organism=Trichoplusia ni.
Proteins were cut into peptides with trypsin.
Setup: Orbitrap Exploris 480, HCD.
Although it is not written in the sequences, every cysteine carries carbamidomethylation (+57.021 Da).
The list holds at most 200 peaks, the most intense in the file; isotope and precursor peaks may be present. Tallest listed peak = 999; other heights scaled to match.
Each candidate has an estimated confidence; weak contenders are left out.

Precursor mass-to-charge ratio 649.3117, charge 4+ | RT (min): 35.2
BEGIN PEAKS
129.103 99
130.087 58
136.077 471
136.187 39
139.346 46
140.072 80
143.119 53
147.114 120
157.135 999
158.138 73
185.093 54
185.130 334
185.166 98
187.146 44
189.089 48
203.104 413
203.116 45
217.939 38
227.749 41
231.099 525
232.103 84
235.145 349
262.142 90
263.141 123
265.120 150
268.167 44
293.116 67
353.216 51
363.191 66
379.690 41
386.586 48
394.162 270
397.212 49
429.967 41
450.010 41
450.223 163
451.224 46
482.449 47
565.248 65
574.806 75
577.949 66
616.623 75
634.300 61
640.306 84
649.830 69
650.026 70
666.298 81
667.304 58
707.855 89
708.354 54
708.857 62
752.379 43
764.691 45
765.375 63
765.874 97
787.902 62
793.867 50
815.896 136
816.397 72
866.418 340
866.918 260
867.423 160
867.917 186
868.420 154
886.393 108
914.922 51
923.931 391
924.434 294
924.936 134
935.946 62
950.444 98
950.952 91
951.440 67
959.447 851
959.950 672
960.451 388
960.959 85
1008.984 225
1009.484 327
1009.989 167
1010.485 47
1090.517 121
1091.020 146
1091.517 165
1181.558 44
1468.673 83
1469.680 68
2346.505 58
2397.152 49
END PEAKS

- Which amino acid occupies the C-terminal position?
  That is lysine (K).

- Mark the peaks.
  y1-H2O 129.103, y1-NH3 130.087, immonium Y 136.077, y1 147.114, a2 157.135, a2 M+1 158.138, int TT-H2O 185.093, b2 185.130, int ST 189.089, int TT 203.104, int TE 231.099, int TE M+1 232.103, int YV-CO 235.145, y2 262.142, int YV 263.141, int EY-CO 265.120, b3-H2O 268.167, int EY 293.116, y3 363.191, int TEY 394.162, b4-H2O 397.212, y4 450.223, y4 M+1 451.224, y5 565.248, y10 2+ 574.806, y15 3+ 577.949, y6 666.298, y6 M+1 667.304, y12 2+ 707.855, y12 2+ M+1 708.354, y12 2+ M+2 708.857, y13 2+ 765.375, y13 2+ M+1 765.874, y14 2+ 815.896, y14 2+ M+1 816.397, y15 2+ 866.418, y15 2+ M+1 866.918, y15 2+ M+2 867.423, y15 2+ M+3 867.917, y16-H2O 2+ 914.922, y16 2+ 923.931, y16 2+ M+1 924.434, y16 2+ M+2 924.936, y17-H2O 2+ 950.444, y17-H2O 2+ M+1 950.952, y17 2+ 959.447, y17 2+ M+1 959.950, y17 2+ M+2 960.451, y17 2+ M+3 960.959, y18 2+ 1008.984, y18 2+ M+1 1009.484, y18 2+ M+2 1009.989, y18 2+ M+3 1010.485, y19 2+ 1090.517, y19 2+ M+1 1091.020, y19 2+ M+2 1091.517

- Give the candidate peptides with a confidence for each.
  AITEYVADTTDEHNRVITDSTDK
Chance of being right: 0.99

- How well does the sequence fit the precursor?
  The deviation from the calculated m/z of 649.3109 is +1.3 ppm.

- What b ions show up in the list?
  b2.

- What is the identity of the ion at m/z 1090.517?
  The m/z 1090.517 peak is y19 2+, meaning the last 19 residues (YVADTTDEHNRVITDSTDK), charge 2+.

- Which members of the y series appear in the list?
  y1, y2, y3, y4, y5, y6, y10, y12, y13, y14, y15, y16, y17, y18 and y19.